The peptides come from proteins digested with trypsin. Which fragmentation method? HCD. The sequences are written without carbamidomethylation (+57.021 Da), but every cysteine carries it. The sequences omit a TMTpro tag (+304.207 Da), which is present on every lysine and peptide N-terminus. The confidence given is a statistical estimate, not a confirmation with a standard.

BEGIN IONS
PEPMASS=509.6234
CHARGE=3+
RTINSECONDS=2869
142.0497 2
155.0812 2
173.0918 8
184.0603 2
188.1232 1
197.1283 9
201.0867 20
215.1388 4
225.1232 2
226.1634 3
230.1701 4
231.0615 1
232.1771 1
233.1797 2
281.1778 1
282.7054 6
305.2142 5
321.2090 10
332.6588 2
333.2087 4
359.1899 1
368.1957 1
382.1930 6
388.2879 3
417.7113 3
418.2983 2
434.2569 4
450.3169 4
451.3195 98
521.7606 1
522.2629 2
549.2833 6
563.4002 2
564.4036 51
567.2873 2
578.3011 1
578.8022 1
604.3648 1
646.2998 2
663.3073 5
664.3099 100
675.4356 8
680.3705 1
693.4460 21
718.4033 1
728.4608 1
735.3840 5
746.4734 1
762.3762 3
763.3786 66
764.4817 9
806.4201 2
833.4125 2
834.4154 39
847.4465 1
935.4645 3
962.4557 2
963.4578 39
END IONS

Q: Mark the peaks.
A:
173.0918: int AE-CO
201.0867: int AE
226.1634: y_1²⁺
231.0615: int DD
282.7054: y_2²⁺
305.2142: intact tag
434.2569: b_1
451.3195: y_1
549.2833: b_2
564.4036: y_2
646.2998: b_3-H2O
664.3099: b_3
675.4356: y_3-H2O
693.4460: y_3
735.3840: a_4
746.4734: y_4-H2O
763.3786: b_4
764.4817: y_4
806.4201: a_5
834.4154: b_5
935.4645: a_6
963.4578: b_6

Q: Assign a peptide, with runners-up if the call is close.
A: EDDVAELK (0.99)

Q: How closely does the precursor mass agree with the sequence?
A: Expected m/z 509.6234; deviation -0.1 ppm.